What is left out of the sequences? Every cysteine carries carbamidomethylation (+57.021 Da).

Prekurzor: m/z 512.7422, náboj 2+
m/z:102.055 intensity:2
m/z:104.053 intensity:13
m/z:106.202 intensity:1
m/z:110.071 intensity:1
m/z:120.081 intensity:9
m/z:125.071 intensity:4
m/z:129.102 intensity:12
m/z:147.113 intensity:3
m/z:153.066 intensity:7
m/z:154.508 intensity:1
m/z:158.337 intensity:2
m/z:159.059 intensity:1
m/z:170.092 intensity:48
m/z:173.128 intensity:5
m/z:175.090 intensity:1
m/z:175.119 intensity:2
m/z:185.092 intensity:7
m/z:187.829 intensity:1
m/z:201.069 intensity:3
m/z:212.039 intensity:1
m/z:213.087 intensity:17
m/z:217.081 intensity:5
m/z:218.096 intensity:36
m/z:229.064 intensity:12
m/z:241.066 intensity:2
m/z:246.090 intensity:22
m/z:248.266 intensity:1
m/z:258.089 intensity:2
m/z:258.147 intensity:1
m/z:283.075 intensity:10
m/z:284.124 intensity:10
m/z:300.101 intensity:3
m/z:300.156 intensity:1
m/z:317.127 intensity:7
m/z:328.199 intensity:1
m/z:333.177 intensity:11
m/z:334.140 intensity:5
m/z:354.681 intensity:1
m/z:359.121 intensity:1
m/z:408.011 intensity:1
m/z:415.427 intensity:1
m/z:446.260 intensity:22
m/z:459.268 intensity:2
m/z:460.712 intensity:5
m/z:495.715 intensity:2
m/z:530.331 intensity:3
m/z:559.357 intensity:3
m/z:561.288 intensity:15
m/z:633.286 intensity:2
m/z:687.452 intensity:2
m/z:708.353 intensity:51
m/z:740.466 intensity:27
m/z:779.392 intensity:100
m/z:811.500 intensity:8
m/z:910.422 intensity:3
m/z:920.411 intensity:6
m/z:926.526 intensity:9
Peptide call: NMAFDLGEK (99%)
Modified residues: none; Monoisotopic mass: 1023.4695 Da; Intensity explained: 61%; Bond coverage: 6 of 8; From protein: 7alpha-hydroxysteroid dehydrogenase (hdhA, P0AET9); Residues: 172-180
Assignments: {"y7": 779.392, "y6": 708.353, "a2": 218.096, "y4": 446.260, "b2": 246.090, "y5": 561.288, "immonium M": 104.053, "b2-NH3": 229.064, "y1-H2O": 129.102, "y3": 333.177, "immonium F": 120.081, "b3": 317.127, "int. AFD": 334.140, "b3-NH3": 300.101, "y1": 147.113, "immonium E": 102.055, "int. LGE": 300.156, "y2-H2O": 258.147, "y6 2+": 354.681}

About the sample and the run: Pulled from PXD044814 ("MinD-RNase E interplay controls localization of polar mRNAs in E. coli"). Origin (species): Escherichia coli. The study asks which proteins localize E. coli mRNAs to the cell poles. Polar transcripts tagged with MS2 binding sites, or an untagged binding-site control, were expressed in a minicell-producing strain. Proteins bound to MS2-GFP were pulled down from purified minicells with anti-GFP and identified by LC-MS/MS. Conditions of this sample: strain: chi1488 (minicell-producing); material: minicells (cell poles); extract: anti-GFP pull-down of MS2-GFP-bound RNA, on-bead tryptic digest. The digest was prepared with trypsin. Analysis was carried out on Q Exactive Plus. Processing: isotope clusters collapsed and converted to charge 1; other peaks left as measured.